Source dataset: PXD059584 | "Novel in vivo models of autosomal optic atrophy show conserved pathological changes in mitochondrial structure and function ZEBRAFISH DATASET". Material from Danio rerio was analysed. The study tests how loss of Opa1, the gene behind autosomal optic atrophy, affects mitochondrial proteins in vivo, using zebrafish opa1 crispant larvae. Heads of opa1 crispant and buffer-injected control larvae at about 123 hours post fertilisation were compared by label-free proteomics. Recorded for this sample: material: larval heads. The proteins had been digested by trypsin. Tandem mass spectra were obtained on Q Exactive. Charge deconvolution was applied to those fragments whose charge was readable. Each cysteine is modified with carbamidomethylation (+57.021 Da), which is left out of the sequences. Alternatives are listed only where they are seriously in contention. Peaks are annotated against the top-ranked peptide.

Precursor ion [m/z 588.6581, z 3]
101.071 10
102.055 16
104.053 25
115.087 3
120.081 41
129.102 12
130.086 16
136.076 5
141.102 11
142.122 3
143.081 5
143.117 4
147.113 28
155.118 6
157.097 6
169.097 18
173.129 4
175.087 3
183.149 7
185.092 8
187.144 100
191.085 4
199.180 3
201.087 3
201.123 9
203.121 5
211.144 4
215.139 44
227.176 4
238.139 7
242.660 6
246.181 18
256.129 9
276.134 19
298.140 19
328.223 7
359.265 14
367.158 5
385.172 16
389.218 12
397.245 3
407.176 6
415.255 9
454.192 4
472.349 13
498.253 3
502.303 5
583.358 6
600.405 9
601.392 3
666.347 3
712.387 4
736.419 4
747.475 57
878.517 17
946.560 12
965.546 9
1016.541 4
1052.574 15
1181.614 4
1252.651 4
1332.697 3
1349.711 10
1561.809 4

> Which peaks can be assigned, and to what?
ion	m/z
y1 +K	147.113
y2 +V	246.181
y3 +L	359.265
y4 +I	472.349
y5 +Q	600.405
y6 +F	747.475
y7 +M	878.517
y8 +S	965.546
y9 +S	1052.574
y10 +E	1181.614
y11 +A	1252.651
y12 +P	1349.711
b2 +TL	215.139
b3 +I	328.223
b4 +S	415.255
b7 +PAE	712.387
y1-H2O	129.102
y1-NH3	130.086
y12-NH3	1332.697
b4-H2O	397.245
a2	187.144
internal PA-CO	141.102
internal SP-CO	157.097
internal PA	169.097
internal IS-CO	173.129
internal SP	185.092
internal LI-CO	199.180
internal AE	201.087
internal IS	201.123
internal LI	227.176
internal SPA	256.129
internal FQ	276.134
internal PAE	298.140
internal SPAE	385.172
internal FQI	389.218
internal MFQ	407.176
internal FQIL	502.303
immonium Q	101.071
immonium E	102.055
immonium M	104.053
immonium F	120.081

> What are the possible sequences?
TLISPAESSMFQILVK (0.99)

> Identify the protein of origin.
Periostin (postnb, A0A0R4IS83), residues 490 to 505.

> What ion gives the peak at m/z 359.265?
The signal at m/z 359.265 is annotated y3: the last 3 residues (LVK), charge 1+.

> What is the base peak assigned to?
The peak at m/z 187.144 belongs to a2, i.e. the first 2 residues (TL), charge 1+, minus CO.

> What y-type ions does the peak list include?
y1, y2, y3, y4, y5, y6, y7, y8, y9, y10, y11 and y12.